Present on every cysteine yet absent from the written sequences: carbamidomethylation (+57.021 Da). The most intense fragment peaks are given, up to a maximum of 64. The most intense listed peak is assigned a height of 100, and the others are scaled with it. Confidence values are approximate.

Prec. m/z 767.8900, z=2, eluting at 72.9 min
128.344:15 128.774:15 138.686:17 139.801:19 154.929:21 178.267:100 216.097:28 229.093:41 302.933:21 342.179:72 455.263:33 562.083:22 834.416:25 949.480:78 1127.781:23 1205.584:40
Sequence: [Carbamyl]-GQILMPNIGYGSNK (0.40)
Observed mass: 1533.765 Da
Assignments: 949.480 [y9], 229.093 [b2], 342.179 [b3], 455.263 [b4], 834.416 [y8-H2O]

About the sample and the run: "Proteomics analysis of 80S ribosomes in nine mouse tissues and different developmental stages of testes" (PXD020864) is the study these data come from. The sample was obtained from Mus musculus. Cleavage enzyme: trypsin. Instrument = Orbitrap Fusion Lumos; fragmentation = HCD.